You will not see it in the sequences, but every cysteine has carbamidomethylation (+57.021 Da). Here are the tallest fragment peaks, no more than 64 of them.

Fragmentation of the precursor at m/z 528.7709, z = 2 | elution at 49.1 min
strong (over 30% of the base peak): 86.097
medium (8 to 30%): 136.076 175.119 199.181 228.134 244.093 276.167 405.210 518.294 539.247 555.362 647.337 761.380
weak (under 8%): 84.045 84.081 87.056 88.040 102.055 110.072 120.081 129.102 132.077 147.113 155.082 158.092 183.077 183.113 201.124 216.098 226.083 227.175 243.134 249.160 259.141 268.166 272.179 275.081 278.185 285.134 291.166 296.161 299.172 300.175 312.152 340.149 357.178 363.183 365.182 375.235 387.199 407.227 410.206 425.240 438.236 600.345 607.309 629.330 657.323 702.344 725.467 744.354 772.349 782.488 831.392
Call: [Gln->pyro-Glu]-QALNEIETR (99%)
Chemical formula: C44H73N13O17; Calculated mass: 1055.5247 Da; Precursor error: +2.4 ppm; Backbone bonds with an ion: 7 of 8; Organism: Mus musculus; Neutral mass: 1055.527 Da; Order not fixed by the main ion series: Q1-A2
Annotation: 175.119 = y1, 276.167 = y2, 405.210 = y3, 518.294 = y4, 647.337 = y5, 761.380 = y6, 183.077 = b2, 296.161 = b3, 410.206 = b4, 539.247 = b5, 158.092 = y1-NH3, 259.141 = y2-NH3, 387.199 = y3-H2O, 629.330 = y5-H2O, 744.354 = y6-NH3, 84.045 = a1, 155.082 = a2, 268.166 = a3, 216.098 = internal NE-CO, 226.083 = internal NE-H2O, 228.134 = internal LN, 243.134 = internal EI, 244.093 = internal NE, 299.172 = internal ALN, 357.178 = internal LNE, 86.097 = imm(L/I), 87.056 = imm(N), 102.055 = imm(E)

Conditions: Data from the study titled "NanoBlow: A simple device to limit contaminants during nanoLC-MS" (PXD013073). The specimen is from Mus musculus. Recorded for this sample: material: brain tryptic digest; dose: 100 ng peptide injected. The digestion used trypsin. Fragmentation by HCD; spectra measured on Q Exactive.